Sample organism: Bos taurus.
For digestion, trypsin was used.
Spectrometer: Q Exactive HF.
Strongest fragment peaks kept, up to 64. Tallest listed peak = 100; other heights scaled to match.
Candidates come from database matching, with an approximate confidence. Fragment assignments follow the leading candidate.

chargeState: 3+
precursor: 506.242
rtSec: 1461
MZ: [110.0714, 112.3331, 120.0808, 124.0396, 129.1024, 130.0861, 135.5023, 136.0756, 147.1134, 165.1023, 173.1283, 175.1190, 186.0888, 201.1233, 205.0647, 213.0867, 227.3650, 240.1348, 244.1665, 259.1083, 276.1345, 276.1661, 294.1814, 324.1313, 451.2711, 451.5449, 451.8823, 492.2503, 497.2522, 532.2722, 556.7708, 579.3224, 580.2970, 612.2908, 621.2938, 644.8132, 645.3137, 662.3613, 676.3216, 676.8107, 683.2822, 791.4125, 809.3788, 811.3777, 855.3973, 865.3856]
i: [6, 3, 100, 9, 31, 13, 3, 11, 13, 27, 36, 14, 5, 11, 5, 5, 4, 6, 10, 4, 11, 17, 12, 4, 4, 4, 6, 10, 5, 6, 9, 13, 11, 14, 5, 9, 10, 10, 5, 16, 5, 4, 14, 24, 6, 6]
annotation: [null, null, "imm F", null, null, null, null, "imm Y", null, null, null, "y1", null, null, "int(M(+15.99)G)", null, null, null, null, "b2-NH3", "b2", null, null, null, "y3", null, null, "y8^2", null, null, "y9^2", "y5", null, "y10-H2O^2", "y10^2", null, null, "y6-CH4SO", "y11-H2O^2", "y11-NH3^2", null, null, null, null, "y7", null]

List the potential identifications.
FQEEKEM(+15.99)GALYR (prob. 99%)

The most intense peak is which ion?
The peak at m/z 120.0808 is imm F: the immonium ion of phenylalanine.

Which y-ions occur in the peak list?
y1, y3, y5, y7, y8, y9 and y10.

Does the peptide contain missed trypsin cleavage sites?
1, on the C-terminal side of K5.

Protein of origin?
UDP-glucose ceramide glucosyltransferase-like 1 (UGGT1, A0AAA9TE87), residues 1538 to 1549.